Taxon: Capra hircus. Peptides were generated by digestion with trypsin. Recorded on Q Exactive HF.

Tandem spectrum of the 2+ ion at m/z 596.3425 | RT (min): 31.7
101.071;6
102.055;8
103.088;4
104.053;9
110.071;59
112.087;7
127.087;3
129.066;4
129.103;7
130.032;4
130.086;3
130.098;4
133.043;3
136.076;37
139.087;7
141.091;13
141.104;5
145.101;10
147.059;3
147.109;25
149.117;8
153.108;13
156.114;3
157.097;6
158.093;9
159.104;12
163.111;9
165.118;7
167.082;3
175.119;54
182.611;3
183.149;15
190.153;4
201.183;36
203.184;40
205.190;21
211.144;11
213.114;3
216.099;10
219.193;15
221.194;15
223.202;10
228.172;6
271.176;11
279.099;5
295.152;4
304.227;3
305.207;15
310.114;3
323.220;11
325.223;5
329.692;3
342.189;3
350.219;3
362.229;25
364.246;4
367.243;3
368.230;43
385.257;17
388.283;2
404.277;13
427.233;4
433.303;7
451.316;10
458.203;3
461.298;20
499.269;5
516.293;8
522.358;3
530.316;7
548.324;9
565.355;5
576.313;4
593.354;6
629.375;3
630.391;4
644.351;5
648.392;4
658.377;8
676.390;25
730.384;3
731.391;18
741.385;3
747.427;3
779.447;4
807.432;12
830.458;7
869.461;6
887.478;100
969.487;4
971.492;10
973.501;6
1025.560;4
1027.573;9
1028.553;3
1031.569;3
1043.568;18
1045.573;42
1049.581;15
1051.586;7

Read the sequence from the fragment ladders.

Converting the precursor at m/z 596.3425 (2+) to neutral mass gives 1190.670 Da.

y series, read from the C-terminus, starting from water plus a proton (19.018):
y1 175.119: +156.101 = R
y3 385.257: +210.138 = a gap that could be L/I + P
y4 516.293: +131.036 = M
y5 644.351: +128.058 = Q
y6 731.391: +87.040 = S
y7 830.458: +99.067 = V
Whole peptide (MH+) minus the last y ion: 361.22 = G with the terminal +304.21

Stepping through the b ions from the N-terminus, beginning from a proton (1.007):
b1 362.229: +361.222 = G with the terminal +304.21
b2 461.298: +99.069 = V
b3 548.324: +87.026 = S
b4 676.390: +128.066 = Q
b5 807.432: +131.042 = M
From the end of the b ladder to the whole peptide (MH+, less water): 366.24 = an unresolved gap

Putting the steps together: (itraq8)-GVSQM{210.138}R. This is not a full sequence.

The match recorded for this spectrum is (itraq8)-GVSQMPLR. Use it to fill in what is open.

210.138 Da is PL, whose residues add up to 210.137.
Total: 1190.675 Da calculated, 1190.670 Da from the precursor.

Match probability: 99%
Fragment ions: 101.07: imm. Q; 104.05: imm. M; 112.09: imm. R-NH3; 158.09: y1-NH3; 175.12: y1; 271.18: y2-NH3; 362.23: b1; 367.24: y3-H2O; 368.23: y3-NH3; 385.26: y3; 433.30: a2; 461.30: b2; 499.27: y4-NH3; 516.29: y4; 530.32: b3-H2O; 548.32: b3; 644.35: y5; 648.39: a4; 658.38: b4-H2O; 676.39: b4; 731.39: y6; 807.43: b5; 830.46: y7